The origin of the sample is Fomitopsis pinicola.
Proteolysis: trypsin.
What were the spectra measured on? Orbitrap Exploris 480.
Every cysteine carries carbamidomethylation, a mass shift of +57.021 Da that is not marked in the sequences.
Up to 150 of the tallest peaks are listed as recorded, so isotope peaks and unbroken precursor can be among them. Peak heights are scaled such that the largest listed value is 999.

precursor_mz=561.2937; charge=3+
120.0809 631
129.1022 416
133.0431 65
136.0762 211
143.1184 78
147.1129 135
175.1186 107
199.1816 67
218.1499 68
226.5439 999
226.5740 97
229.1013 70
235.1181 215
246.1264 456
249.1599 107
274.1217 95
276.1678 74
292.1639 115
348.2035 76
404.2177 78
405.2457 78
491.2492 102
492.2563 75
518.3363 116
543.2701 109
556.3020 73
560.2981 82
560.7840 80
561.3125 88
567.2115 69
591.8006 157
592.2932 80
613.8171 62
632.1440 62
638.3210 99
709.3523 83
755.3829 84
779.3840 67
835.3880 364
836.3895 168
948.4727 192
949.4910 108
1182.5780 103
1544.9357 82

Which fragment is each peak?
175.12 = y1+ +R, 276.17 = y2+ +T, 835.39 = y8+, 948.47 = y9+ +I, 543.27 = y10++ +H, 1182.58 = y11+ +P, 591.80 = y11++, 274.12 = b2+ +CI, 133.04 = a1+, 246.13 = a2+, 348.20 = int LPH, 492.26 = int PHIGS, 836.39 = y8+ isotope

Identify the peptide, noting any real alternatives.
  CIILPHIGSATNETR, secure, 99%

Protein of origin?
Glyoxylate reductase (FOMPIDRAFT_48306, S8DSH8, Fomitopsis schrenkii), residues 298 to 312.

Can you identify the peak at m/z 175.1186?
m/z 175.1186 is labelled y1+, which refers to the last residue (R), charge 1+.

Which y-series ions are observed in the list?
y1, y2, y8, y9, y10 and y11.